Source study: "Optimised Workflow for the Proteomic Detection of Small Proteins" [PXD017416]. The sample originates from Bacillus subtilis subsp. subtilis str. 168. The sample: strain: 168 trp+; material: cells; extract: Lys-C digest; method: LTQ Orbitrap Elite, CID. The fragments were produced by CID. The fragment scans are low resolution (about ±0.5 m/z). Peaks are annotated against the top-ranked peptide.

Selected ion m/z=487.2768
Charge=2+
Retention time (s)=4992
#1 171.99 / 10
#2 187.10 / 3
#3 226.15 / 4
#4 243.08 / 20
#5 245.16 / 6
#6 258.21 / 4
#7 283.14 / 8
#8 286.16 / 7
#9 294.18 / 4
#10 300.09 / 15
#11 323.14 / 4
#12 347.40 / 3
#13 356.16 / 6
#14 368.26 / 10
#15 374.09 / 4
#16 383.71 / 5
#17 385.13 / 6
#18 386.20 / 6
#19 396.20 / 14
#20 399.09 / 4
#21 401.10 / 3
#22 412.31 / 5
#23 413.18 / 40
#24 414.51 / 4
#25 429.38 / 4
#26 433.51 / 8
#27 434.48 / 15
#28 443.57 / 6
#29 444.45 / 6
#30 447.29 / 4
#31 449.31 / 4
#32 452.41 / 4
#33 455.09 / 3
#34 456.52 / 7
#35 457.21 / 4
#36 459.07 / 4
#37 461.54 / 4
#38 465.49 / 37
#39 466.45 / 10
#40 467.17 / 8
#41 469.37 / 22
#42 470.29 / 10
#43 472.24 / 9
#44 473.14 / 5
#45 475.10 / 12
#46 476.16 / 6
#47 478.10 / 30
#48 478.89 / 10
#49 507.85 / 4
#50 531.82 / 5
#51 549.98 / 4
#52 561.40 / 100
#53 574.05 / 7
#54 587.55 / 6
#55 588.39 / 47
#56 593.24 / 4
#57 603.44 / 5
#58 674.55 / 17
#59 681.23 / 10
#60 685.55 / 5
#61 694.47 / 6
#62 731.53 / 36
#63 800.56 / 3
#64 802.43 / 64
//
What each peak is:
- y2 +FK, 294.18
- y5 +APV, 561.40
- y6 +I, 674.55
- y7 +G, 731.53
- y8 +A, 802.43
- b1 +(carb)-Q, 171.99
- b2 +A, 243.08
- b3 +G, 300.09
- b4 +I, 413.18
- y4-H2O, 472.24
- b3-NH3, 283.14
- b4-NH3, 396.20
- b5-NH3, 467.17
- prec-H2O++, 478.10
Best match: (carb)-QAGIAPVFK [high]
Modified residues: carbamylation on the N-terminus | Chemical formula: C45H72N12O12 | Calculated mass: 972.5393 Da | Precursor mass error: -0.2 ppm | Share of listed intensity explained: 50% | From protein: Carbamoyl phosphate synthase pyrimidine-specific large chain (pyrAB, P25994) | Location: 512-520 | Residues whose order the peaks leave open: A5-V7, F8-K9